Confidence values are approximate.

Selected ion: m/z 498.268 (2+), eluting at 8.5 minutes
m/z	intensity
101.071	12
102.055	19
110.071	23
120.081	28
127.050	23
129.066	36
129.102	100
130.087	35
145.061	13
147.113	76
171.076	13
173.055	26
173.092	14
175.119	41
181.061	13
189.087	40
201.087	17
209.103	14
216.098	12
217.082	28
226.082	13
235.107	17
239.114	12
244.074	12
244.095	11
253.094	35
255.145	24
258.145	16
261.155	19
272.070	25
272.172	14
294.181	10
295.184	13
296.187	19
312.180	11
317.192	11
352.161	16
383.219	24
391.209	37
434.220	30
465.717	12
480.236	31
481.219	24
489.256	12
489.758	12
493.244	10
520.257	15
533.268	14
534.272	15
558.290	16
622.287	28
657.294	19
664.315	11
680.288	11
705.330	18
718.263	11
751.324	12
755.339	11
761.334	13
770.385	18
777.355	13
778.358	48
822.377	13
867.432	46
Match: KPLEESHR
How sure: 99%
Other contenders: -
Intensity explained: 17%
Precursor neutral mass: 994.521 Da
Ions assigned:
101.071	12	?
102.055	19	imm(E)
110.071	23	imm(H)
120.081	28	?
127.050	23	?
129.066	36	?
129.102	100	?
130.087	35	?
145.061	13	?
147.113	76	?
171.076	13	?
173.055	26	?
173.092	14	?
175.119	41	y1
181.061	13	?
189.087	40	?
201.087	17	?
209.103	14	?
216.098	12	?
217.082	28	?
226.082	13	?
235.107	17	?
239.114	12	?
244.074	12	?
244.095	11	?
253.094	35	?
255.145	24	?
258.145	16	?
261.155	19	?
272.070	25	?
272.172	14	?
294.181	10	?
295.184	13	?
296.187	19	?
312.180	11	y2
317.192	11	?
352.161	16	?
383.219	24	?
391.209	37	?
434.220	30	y7 2+
465.717	12	?
480.236	31	?
481.219	24	?
489.256	12	precursor-H2O 2+
489.758	12	precursor-NH3 2+
493.244	10	?
520.257	15	?
533.268	14	?
534.272	15	?
558.290	16	?
622.287	28	?
657.294	19	y5
664.315	11	?
680.288	11	?
705.330	18	?
718.263	11	?
751.324	12	?
755.339	11	?
761.334	13	?
770.385	18	y6
777.355	13	?
778.358	48	?
822.377	13	?
867.432	46	y7

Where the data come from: The study covers Homo sapiens and Mus musculus. Sample details: material: pancreatic islets. enzyme=trypsin. Mass spectrometer: Q Exactive. Fragmentation method: HCD.